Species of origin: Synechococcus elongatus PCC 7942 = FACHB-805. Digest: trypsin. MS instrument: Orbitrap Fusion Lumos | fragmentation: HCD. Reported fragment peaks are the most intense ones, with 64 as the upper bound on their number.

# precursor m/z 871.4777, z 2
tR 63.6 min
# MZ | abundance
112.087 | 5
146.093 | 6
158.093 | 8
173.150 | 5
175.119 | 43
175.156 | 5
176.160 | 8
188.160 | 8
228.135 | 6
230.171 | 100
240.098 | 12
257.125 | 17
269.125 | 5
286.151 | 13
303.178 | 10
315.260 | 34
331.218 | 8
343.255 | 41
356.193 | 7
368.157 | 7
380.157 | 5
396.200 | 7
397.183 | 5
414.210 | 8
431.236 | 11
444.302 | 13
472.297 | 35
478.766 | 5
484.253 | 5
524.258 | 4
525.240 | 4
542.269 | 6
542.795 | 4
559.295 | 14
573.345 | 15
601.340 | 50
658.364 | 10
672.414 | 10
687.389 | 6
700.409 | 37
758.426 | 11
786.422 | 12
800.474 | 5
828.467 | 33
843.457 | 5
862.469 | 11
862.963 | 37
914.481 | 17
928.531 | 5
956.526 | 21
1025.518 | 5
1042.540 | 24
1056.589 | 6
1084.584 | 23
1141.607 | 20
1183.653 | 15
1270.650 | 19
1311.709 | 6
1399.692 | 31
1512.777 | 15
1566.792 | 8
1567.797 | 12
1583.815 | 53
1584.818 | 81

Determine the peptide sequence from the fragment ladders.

The neutral mass is 1740.941 Da for the 2+ precursor at m/z 871.4777.

y series, read from the C-terminus, beginning at water plus a proton (19.018):
y1 175.119: +156.101 = R
y2 303.178: +128.059 = Q
y3 431.236: +128.058 = Q
y4 559.295: +128.059 = Q
y5 658.364: +99.069 = V
y6 786.422: +128.058 = Q
y7 914.481: +128.059 = Q
y8 1042.540: +128.059 = Q
y9 1141.607: +99.067 = V
y10 1270.650: +129.043 = E
y11 1399.692: +129.042 = E
From the last y ion to the intact peptide (MH+): 342.26 = L/I with the terminal +229.16

For the b series, read from the N-terminus and start from a proton (1.007):
b1 343.255: +342.248 = L/I with the terminal +229.16
b2 472.297: +129.042 = E
b3 601.340: +129.043 = E
b4 700.409: +99.069 = V
b5 828.467: +128.058 = Q
b6 956.526: +128.059 = Q
b7 1084.584: +128.058 = Q
b8 1183.653: +99.069 = V
b9 1311.709: +128.056 = Q
MH+ minus water minus the last b ion: 412.23 = an open gap

The matched sequence, [TMT6plex]-LEEVQQQVQQQR, has a theoretical mass of 1740.932 Da. The steps do not tell L from I, so the letters chosen there are not shown by the ladders.

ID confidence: 0.99
What each peak is:
  230.171 tag ion
  601.340 b3
  175.119 y1
  343.255 b1
  862.963 precursor-NH3++
  700.409 b4
  472.297 b2
  315.260 a1
  828.467 b5
  1399.692 y11
  1042.540 y8
  1084.584 b7
  956.526 b6
  1141.607 y9
  1270.650 y10
  257.125 int QQ
  914.481 y7
  1183.653 b8
  573.345 a3
  559.295 y4
  444.302 a2
  286.151 y2-NH3
  786.422 y6
  431.236 y3
  862.469 precursor-H2O++
  303.178 y2
  658.364 y5
  672.414 a4
  158.093 y1-NH3
  414.210 y3-NH3
  356.193 int VQQ
  1311.709 b9
  228.135 int VQ
  1056.589 a7
  542.269 y4-NH3
  800.474 a5
  112.087 imm. R-NH3
  484.253 int VQQQ
  1025.518 y8-NH3
  928.531 a6